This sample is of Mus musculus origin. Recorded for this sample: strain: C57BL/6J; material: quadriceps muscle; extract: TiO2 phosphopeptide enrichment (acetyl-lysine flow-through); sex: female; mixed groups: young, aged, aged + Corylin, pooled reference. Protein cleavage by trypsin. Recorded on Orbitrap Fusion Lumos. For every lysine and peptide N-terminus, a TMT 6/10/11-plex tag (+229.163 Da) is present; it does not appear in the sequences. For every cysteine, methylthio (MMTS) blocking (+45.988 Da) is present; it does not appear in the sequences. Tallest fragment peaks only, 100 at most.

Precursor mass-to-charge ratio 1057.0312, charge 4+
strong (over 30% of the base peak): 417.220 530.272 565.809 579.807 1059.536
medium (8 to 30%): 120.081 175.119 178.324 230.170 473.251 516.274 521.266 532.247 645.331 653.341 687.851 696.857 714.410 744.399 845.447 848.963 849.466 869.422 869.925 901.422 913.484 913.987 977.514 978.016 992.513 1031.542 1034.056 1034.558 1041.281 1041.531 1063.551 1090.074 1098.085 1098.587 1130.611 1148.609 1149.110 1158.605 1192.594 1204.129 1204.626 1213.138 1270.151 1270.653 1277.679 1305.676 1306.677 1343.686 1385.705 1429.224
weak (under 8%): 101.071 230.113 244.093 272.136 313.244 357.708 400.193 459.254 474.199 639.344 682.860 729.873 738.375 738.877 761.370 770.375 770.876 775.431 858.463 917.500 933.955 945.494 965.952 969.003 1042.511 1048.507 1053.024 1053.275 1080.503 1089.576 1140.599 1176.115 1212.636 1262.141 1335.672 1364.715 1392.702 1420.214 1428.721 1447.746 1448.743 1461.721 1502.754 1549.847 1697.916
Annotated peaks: 175.119: y_1, 417.220: y_3, 532.247: y_4, 645.331: y_5, 744.399: y_6, 845.447: y_7, 992.513: y_8, 1063.551: y_9, 1192.594: y_10, 1549.847: y_11, 775.431: y_11++, 848.963: y_12++, 913.484: y_13++, 977.514: y_14++, 1034.056: y_15++, 1098.085: y_16++, 1148.609: y_17++, 1212.636: y_18++, 1270.151: y_19++, 1343.686: y_20++, 714.410: b_5, 357.708: b_5++, 858.463: b_7, 945.494: b_8, 473.251: b_8++, 1059.536: b_9, 530.272: b_9++, 1158.605: b_10, 579.807: b_10++, 1305.676: b_11, 653.341: b_11++, 1392.702: b_12, 696.857: b_12++, 770.375: b_13++, 901.422: b_15++, 272.136: y_2-NH3, 400.193: y_3-NH3, 969.003: y_14-NH3++, 1089.576: y_16-NH3++, 1204.129: y_18-NH3++, 1041.531: b_9-H2O, 1042.511: b_9-NH3, 521.266: b_9-H2O++, 1140.599: b_10-H2O, 687.851: b_12-H2O++, 761.370: b_13-H2O++, 917.500: a_8, 1031.542: a_9, 1130.611: a_10, 1277.679: a_11, 1364.715: a_12, 230.113: internal-QT, 244.093: internal-DQ, 101.071: imm Q, 120.081: imm F, 230.170: cleaved tag, 770.876: b_13++ 13C, 849.466: y_12++ 13C, 913.987: y_13++ 13C, 978.016: y_14++ 13C, 1034.558: y_15++ 13C, 1090.074: y_16-NH3++ 13C, 1098.587: y_16++ 13C, 1149.110: y_17++ 13C, 1204.626: y_18-NH3++ 13C, 1270.653: y_19++ 13C, 1306.677: b_11 13C
Proposed peptide: RAGAEGSSNVFSM[Oxidation]FDQTQIQEFKEAFTVIDQNR, probability 99%
Mods: oxidation on M13
Calculated mass: 4224.0952 Da
Mass error: +0.1 ppm
Protein match: Myosin regulatory light chain 11 (Myl11, P97457)
Protein positions: 9-41
Species: Mus musculus
Observed mass: 4224.096 Da